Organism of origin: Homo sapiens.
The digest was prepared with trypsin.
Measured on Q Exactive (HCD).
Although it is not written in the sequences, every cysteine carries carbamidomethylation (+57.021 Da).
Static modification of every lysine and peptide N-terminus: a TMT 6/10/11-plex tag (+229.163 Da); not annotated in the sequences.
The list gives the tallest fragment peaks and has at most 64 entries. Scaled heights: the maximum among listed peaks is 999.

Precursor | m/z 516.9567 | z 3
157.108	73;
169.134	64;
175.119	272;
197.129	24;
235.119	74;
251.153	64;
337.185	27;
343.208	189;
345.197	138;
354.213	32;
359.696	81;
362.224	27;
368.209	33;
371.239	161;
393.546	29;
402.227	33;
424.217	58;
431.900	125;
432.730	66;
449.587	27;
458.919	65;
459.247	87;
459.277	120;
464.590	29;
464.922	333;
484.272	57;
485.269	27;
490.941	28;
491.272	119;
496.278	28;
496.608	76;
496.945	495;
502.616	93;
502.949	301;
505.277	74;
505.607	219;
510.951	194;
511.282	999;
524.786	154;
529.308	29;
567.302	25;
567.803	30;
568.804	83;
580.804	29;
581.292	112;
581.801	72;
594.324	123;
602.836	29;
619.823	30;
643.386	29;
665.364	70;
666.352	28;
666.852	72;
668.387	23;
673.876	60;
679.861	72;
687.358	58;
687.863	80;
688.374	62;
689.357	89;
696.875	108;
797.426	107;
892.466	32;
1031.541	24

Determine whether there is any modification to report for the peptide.
Negative.

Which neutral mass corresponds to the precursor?
Subtract 1.00728 from the m/z and multiply the result by 3: 1547.848 Da.

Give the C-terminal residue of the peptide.
Residue: arginine (R).

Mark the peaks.
y1 (175.119) | y3 (371.239) | y6^2+ (343.208) | y9^2+ (524.786) | y10^2+ (602.836) | y10^3+ (402.227) | b1 (345.197) | b2^2+ (251.153) | b4^2+ (368.209) | b5^2+ (432.730) | y1-H2O (157.108) | y3-NH3 (354.213) | y6-NH3 (668.387) | y7-NH3 (797.426) | y9-NH3 (1031.541) | y10-NH3^2+ (594.324) | b2-NH3 (484.272) | b4-NH3^2+ (359.696) | b5-NH3^2+ (424.217) | b8-H2O^2+ (580.804) | parent-H2O^3+ (510.951) | parent-NH3^3+ (511.282) | internal PV-CO (169.134) | internal PV (197.129) | internal PH (235.119)

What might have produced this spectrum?
DRPHEGTRPVR
Estimated probability: 99%
Other possibilities: none close